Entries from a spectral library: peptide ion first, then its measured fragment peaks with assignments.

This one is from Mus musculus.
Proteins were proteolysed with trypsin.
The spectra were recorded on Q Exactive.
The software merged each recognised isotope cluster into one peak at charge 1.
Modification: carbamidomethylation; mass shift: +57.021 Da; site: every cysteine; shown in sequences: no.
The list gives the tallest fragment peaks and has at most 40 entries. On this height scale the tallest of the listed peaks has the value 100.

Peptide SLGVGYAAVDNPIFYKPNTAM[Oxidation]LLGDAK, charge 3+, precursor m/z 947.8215
```
201.124:60 b2
211.144:11 int. PI
218.150:28 y2
221.092:13 int. GY
258.145:100 b3
292.130:30 int. GYA
315.142:14
329.218:28
346.177:9
358.214:18 int. PIF
363.166:18 int. GYAA
376.184:10
379.198:11
390.198:33 y4
396.225:14 b5-H2O
440.210:11
462.220:12
503.284:18 y5
521.273:11 int. PIFY
616.374:11
688.384:12
721.406:12
757.388:11
929.436:11
1030.529:10
1048.530:9
1082.584:90 y11-CH4SO
1146.583:88 y11
1210.676:29 y12-CH4SO
1274.678:26 y12
1373.741:21 y13-CH4SO
1437.740:25 y13
1520.811:28 y14-CH4SO
1584.809:27 y14
1730.941:32 y16-CH4SO
1794.944:24 y16
1844.986:10 y17-CH4SO
1908.987:12 y17
2130.123:15 y20-CH4SO
2265.160:9 y21
```
ID confidence: 99%